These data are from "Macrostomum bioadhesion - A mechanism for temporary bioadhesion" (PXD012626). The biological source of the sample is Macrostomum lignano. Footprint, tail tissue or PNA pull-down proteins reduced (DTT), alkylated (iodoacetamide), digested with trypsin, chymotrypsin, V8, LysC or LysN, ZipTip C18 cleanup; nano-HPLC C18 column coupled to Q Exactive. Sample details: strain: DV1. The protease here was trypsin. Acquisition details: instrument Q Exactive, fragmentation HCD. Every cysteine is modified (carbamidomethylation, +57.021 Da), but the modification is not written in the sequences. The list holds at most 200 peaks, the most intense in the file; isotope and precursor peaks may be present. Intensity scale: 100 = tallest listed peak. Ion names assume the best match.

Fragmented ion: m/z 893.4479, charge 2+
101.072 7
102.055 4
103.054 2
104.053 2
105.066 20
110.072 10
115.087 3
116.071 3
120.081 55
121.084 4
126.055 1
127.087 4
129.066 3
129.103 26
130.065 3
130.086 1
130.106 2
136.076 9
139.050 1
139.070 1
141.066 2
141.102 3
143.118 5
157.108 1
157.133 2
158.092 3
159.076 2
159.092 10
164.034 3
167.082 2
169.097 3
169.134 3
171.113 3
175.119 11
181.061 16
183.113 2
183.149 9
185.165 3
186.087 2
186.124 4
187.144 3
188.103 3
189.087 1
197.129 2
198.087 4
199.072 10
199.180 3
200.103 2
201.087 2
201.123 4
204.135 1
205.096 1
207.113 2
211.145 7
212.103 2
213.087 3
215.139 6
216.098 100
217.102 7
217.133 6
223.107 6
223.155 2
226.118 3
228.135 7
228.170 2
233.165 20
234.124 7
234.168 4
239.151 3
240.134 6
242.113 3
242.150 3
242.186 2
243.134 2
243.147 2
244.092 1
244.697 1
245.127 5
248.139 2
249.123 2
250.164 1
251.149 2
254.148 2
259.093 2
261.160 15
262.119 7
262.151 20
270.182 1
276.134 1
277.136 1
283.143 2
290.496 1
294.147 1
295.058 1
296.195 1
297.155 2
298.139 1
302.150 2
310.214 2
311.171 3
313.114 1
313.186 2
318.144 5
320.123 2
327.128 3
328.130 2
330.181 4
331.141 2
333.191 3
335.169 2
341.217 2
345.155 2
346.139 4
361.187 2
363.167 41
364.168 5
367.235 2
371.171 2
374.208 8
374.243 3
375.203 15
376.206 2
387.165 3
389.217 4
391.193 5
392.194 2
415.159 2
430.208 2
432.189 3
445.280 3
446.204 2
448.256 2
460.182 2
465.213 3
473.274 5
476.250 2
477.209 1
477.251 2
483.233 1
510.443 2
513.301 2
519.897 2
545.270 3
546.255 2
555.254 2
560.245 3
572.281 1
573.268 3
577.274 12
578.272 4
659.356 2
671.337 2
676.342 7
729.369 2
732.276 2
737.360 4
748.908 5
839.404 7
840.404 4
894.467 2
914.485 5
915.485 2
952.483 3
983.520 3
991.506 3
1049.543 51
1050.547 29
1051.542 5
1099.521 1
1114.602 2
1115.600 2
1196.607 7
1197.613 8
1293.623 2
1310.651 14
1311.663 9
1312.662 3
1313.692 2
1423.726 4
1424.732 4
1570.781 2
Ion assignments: 101.072 Imm-Q, 102.055 Imm-E, 120.081 Imm-F, 121.084 Imm-F M+1, 136.076 Imm-Y, 157.108 y1-H2O+, 158.092 y1-NH3+, 159.092 Imm-W, 175.119 y1+, 183.149 internal PI-CO, 188.103 a2+, 198.087 b2-H2O+, 199.072 b2-NH3+, 211.145 internal PI, 216.098 b2+, 217.102 b2+ M+1, 228.135 internal IN, 233.165 internal FI-CO, 234.124 internal NF-CO, 234.168 internal FI-CO M+1, 245.127 y2-NH3+, 248.139 internal QF-CO, 261.160 internal FI, 262.119 internal NF, 262.151 y2+, 276.134 internal QF, 335.169 a3+, 345.155 b3-H2O+, 346.139 b3-NH3+, 363.167 b3+, 364.168 b3+ M+1, 374.208 internal PIY, 375.203 internal FIN, 376.206 internal FIN M+1, 389.217 internal QFI, 391.193 y3+, 392.194 y3+ M+1, 448.256 a4+, 473.274 internal PIYV, 476.250 b4+, 560.245 y4-NH3+, 572.281 b5-H2O+, 573.268 b5-NH3+, 577.274 y4+, 578.272 y4+ M+1, 659.356 internal PIYVW, 676.342 y5+, 737.360 b6+, 839.404 y6+, 840.404 y6+ M+1, 952.483 y7+, 1049.543 y8+, 1050.547 y8+ M+1, 1051.542 y8+ M+2, 1196.607 y9+, 1197.613 y9+ M+1, 1293.623 y10-NH3+, 1310.651 y10+, 1311.663 y10+ M+1, 1312.662 y10+ M+2, 1423.726 y11+, 1424.732 y11+ M+1
Sequence: SQFINFPIYVWESR
Confidence: 0.99
Lower-ranked matches: none close
Mods: none; Formula: C86H120N20O22; Theoretical neutral mass: 1784.8886 Da; Mass error: -4.1 ppm; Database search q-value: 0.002; Peptide ends: one end was not made by the enzyme